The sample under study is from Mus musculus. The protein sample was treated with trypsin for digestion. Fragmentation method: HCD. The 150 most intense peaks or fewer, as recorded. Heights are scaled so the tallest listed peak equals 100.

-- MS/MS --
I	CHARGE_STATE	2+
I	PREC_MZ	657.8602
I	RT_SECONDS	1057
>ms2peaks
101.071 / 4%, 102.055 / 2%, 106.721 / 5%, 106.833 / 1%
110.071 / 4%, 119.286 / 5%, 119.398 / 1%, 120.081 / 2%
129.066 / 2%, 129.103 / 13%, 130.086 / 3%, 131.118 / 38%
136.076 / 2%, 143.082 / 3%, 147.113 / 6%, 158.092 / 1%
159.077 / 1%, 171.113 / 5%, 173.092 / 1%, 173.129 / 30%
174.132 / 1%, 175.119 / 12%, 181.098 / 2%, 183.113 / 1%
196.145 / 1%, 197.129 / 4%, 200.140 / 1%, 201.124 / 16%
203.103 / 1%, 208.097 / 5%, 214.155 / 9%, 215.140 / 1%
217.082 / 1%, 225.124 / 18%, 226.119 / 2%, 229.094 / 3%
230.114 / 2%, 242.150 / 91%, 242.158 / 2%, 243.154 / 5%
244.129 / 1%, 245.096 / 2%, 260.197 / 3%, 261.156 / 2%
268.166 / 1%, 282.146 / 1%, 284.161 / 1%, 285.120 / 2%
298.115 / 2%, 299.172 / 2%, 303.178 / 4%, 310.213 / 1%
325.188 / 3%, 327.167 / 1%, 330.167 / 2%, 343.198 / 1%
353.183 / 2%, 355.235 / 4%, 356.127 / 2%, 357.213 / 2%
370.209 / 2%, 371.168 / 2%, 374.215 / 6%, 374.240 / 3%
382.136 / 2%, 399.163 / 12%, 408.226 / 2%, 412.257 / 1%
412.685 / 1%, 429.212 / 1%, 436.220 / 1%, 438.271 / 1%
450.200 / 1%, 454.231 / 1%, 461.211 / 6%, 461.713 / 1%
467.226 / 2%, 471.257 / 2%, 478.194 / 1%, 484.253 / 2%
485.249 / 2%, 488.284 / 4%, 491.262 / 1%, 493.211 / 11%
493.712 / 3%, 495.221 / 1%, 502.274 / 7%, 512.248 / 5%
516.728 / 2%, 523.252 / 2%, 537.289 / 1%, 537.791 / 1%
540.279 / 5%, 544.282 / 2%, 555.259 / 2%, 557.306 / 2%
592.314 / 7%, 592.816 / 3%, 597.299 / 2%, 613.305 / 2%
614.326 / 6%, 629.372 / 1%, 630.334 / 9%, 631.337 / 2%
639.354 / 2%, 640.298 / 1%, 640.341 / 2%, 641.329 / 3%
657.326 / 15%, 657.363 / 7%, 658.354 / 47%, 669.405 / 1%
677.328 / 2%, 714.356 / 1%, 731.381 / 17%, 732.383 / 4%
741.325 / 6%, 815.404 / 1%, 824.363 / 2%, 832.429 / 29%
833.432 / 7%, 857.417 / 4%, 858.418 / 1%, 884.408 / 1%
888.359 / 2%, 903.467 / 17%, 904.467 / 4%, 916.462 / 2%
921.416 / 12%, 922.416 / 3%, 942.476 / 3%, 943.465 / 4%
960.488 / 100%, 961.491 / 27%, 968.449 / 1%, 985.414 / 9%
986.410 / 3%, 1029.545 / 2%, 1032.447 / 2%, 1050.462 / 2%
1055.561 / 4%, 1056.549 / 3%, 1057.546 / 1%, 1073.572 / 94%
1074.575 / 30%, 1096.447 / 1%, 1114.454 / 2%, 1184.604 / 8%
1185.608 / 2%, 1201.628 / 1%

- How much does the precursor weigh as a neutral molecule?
  1313.706 Da. Working: subtract the proton mass 1.00728 from the m/z, then multiply by 2.

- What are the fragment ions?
  101.071,imm(Q)
129.066,int(GA)
158.092,y1-NH3
171.113,int(IG)
173.092,int(AT)
175.119,y1
203.103,int(TT)
214.155,a2
225.124,b2-NH3
230.114,int(TQ)
242.150,b2
243.154,b2 M+1
299.172,int(QIG)
303.178,y2
343.198,int(IGAT)
355.235,b3
370.209,int(QIGA)
374.215,y3
412.257,b4
429.212,int(TQQA)
485.249,y4-NH3
502.274,y4
537.289,y10++
537.791,y10++ M+1
592.314,y11-H2O++
592.816,y11-H2O++ M+1
613.305,y5-NH3
630.334,y5
631.337,y5 M+1
714.356,y6-NH3
731.381,y6
732.383,y6 M+1
815.404,y7-NH3
832.429,y7
833.432,y7 M+1
903.467,y8
904.467,y8 M+1
942.476,y9-H2O
943.465,y9-NH3
960.488,y9
961.491,y9 M+1
1055.561,y10-H2O
1056.549,y10-NH3
1057.546,y10-NH3 M+1
1073.572,y10
1074.575,y10 M+1
1184.604,y11-NH3
1185.608,y11-NH3 M+1
1201.628,y11

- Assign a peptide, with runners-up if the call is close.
  LQIGATTQQAQR (99%)

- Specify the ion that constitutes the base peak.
  The signal at m/z 960.488 corresponds to y9, namely the last 9 residues (GATTQQAQR), charge 1+.

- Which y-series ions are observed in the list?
  y1, y2, y3, y4, y5, y6, y7, y8, y9, y10 and y11.

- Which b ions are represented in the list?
  b2, b3 and b4.